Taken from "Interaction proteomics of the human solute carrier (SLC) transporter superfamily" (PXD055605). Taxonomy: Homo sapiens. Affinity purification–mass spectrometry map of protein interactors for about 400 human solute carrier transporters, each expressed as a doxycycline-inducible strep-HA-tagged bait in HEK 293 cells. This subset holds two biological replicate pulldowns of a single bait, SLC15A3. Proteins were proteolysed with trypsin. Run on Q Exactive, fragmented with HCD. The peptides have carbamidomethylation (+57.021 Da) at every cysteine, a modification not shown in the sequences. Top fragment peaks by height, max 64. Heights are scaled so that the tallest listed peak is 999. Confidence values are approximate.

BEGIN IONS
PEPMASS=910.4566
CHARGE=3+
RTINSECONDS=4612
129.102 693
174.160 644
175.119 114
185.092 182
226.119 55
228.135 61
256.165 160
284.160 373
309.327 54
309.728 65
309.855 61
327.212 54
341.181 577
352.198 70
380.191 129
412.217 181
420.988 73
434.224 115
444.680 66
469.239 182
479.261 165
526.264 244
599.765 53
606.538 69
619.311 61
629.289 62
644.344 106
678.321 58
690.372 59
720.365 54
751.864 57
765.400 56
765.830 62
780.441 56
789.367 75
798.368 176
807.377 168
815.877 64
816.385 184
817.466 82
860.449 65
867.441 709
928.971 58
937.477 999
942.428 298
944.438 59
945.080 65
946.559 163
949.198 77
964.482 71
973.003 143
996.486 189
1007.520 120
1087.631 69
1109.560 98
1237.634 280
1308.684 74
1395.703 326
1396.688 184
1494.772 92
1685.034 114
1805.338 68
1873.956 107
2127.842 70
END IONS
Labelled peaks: 175.119: y1 +R, 867.441: y9, 434.224: y9^2, 996.486: y10 +E, 1109.560: y11 +L, 1237.634: y13 +GA, 619.311: y13^2, 1308.684: y14 +A, 1395.703: y15 +S, 1494.772: y16 +V, 860.449: y19^2 +PGA, 1873.956: y21 +PG, 937.477: y21^2, 973.003: y22^2 +A, 185.092: b2 +[+42.0106]-AA, 284.160: b3 +V, 341.181: b4 +G, 412.217: b5 +A, 469.239: b6 +G, 526.264: b7 +G, 928.971: y21-NH3^2, 964.482: y22-NH3^2, 256.165: a3, 226.119: internal APG, 228.135: internal AVG, 380.191: internal PGPGA, 479.261: internal PGPGAV
Match: [+42.0106]-AAVGAGGSTAAPGPGAVSAGALEPGTASAAHR
Estimated confidence: 0.99
Modifications: acetylation on the N-terminus | Precursor error: -1.8 ppm | Intensity explained: 56% | Bonds covered: 17 of 31 | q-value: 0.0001 | Source protein: UDP-galactose translocator (SLC35A2, P78381) | Position in protein: 2-33 | Organism: Homo sapiens | Precursor neutral mass: 2728.348 Da